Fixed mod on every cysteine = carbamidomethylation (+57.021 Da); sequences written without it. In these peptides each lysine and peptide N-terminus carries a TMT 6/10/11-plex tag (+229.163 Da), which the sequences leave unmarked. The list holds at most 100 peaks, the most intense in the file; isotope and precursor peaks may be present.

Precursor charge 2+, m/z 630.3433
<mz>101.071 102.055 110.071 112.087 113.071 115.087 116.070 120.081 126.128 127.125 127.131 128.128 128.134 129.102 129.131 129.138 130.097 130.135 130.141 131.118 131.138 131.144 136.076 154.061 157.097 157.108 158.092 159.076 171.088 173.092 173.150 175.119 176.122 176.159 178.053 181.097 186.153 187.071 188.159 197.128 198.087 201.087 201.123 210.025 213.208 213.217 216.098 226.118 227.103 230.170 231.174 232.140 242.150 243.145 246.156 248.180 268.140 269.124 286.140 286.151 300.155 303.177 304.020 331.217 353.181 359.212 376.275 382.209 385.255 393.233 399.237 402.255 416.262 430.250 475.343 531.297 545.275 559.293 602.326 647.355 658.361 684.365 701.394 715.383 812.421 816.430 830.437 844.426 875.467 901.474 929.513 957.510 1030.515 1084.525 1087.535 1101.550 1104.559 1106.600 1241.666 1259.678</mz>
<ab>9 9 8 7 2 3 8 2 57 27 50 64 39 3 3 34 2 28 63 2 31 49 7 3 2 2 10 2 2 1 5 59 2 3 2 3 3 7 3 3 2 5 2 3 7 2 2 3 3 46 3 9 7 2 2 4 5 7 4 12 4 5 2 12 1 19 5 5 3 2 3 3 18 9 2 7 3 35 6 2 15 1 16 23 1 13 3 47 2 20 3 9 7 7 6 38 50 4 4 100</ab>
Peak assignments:
m/z 175.12: y1 +R
m/z 303.18: y2 +Q
m/z 416.26: y3 +L
m/z 602.33: y5 +GE
m/z 701.39: y6 +V
m/z 830.44: y7 +E
m/z 901.47: y8 +A
m/z 359.21: b1 +E
m/z 430.25: b2 +A
m/z 559.29: b3 +E
m/z 658.36: b4 +V
m/z 715.38: b5 +G
m/z 844.43: b6 +E
m/z 957.51: b7 +L
m/z 157.11: y1-18
m/z 158.09: y1-17
m/z 286.15: y2-17
m/z 399.24: y3-17
m/z 684.37: y6-17
m/z 812.42: y7-18
m/z 331.22: a1
m/z 402.26: a2
m/z 531.30: a3
m/z 816.43: a6
m/z 929.51: a7
m/z 1259.68: p
m/z 129.10: int VG-28
m/z 157.10: int VG
m/z 159.08: int GE-28
m/z 173.09: int AE-28
m/z 187.07: int GE
m/z 201.09: int AE
m/z 242.15: int LQ
m/z 286.14: int EVG
m/z 300.16: int AEV
m/z 101.07: imm. Q
m/z 102.06: imm. E
m/z 112.09: imm. R-17
m/z 230.17: cleaved tag
m/z 126.13: tag reporter
m/z 127.13: tag reporter
m/z 127.13: tag reporter
m/z 128.13: tag reporter
m/z 128.13: tag reporter
m/z 129.13: tag reporter
m/z 129.14: tag reporter
m/z 130.14: tag reporter
m/z 130.14: tag reporter
m/z 131.14: tag reporter
m/z 131.14: tag reporter
m/z 176.12: y1 M+1
m/z 231.17: cleaved tag M+1
Ranking:
1. EAEVGELQR [99%]
PTMs: only the fixed ones
Formula: C50[13C]4H91N14[15N]O19
Mass error: +0.0 ppm
Share of listed intensity explained: 80%
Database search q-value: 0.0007
Observed mass: 1258.672 Da

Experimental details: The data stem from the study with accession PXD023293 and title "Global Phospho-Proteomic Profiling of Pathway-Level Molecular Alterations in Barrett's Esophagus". Species of origin: Homo sapiens. Conditions of this sample: material: esophageal biopsy; multiplexed: Barrett's esophagus, paired adjacent normal and non-Barrett's control biopsies. Digestion was done with trypsin. Spectra were acquired on Q Exactive HF-X. Charge deconvolution was applied to those fragments whose charge was readable.